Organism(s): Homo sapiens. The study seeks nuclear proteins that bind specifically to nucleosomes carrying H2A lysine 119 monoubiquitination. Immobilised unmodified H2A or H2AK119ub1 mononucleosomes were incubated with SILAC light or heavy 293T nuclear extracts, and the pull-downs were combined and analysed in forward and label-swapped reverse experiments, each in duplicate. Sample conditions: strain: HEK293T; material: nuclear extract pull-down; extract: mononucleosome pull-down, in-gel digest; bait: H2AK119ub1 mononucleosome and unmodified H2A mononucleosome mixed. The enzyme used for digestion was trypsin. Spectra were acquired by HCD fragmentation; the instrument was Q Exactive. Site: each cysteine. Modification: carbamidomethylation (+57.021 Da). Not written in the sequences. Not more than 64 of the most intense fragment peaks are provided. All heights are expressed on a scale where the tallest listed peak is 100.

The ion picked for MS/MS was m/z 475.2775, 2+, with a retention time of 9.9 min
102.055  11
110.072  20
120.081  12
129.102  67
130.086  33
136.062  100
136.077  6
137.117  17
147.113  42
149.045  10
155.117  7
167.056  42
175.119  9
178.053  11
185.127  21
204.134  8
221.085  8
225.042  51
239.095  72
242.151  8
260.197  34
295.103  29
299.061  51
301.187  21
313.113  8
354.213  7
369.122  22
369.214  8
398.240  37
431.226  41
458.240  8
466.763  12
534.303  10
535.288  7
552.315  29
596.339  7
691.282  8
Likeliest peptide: (+26)-KGAAPTPPGK
ID confidence: leaning
Measured neutral mass: 948.540 Da
Fragment annotation:
147.11 → y1
204.13 → y2
301.19 → y3
398.24 → y4
596.34 → y6
155.12 → b1
354.21 → b4
552.32 → b6
129.10 → y1-H2O
130.09 → y1-NH3
534.30 → b6-H2O
535.29 → b6-NH3
466.76 → p-NH3^2